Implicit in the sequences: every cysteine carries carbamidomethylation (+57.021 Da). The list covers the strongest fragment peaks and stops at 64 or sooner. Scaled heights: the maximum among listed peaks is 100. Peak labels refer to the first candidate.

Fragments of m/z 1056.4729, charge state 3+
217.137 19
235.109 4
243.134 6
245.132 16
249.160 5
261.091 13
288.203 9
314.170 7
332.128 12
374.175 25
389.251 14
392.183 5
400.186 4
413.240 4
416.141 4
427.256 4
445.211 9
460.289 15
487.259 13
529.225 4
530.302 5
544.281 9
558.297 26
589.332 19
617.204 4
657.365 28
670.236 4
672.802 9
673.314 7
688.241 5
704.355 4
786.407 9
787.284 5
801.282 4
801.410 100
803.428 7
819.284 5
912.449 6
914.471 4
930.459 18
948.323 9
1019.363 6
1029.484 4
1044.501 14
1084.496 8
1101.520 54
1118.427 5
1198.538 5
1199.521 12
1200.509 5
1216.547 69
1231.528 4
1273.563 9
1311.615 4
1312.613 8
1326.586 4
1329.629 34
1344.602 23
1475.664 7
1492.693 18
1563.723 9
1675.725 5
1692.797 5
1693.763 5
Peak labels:
288.203  y2
389.251  y3
460.289  y4
589.332  y5
704.355  y6
801.410  y7
930.459  y8
1044.501  y9
1101.520  y10
1216.547  y11
1329.629  y12
1492.693  y13
1563.723  y14
245.132  b2
374.175  b3
487.259  b4
558.297  b5
657.365  b6
786.407  b7
914.471  b8
1273.563  b11
1344.602  b12
1675.725  b15
912.449  y8-H2O
1084.496  y10-NH3
1198.538  y11-H2O
1199.521  y11-NH3
1311.615  y12-H2O
1312.613  y12-NH3
1326.586  b12-H2O
217.137  a2
530.302  a5
235.109  int. AY
243.134  int. IE
261.091  int. ME
314.170  int. ELA
332.128  int. EAM
392.183  int. YLD
400.186  int. LDGN
413.240  int. ELAV
416.141  int. DGNE
427.256  int. IELA
Candidate: MIELAVEQDDEAMEAYLDGNEPDEATLR (99%)
PTMs: none
Calculated monoisotopic mass: 3166.3958 Da
Share of listed intensity explained: 84%
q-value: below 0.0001
Protein match: Elongation factor G (fusA, A1B023)
Position in protein: 228-255
Protein's organism: Paracoccus denitrificans
Order not shown by the fragments: M1-I2, D9-E11, M13-E14, L27-R28

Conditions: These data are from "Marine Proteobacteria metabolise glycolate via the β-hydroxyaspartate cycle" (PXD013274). Material from Paracoccus denitrificans PD1222 was analysed. Sample conditions: strain: PD1222; material: cells; time: mid-exponential phase; extract: SDS lysate, tryptic peptides (SP3). Proteolysis: trypsin. Data were collected on Q Exactive.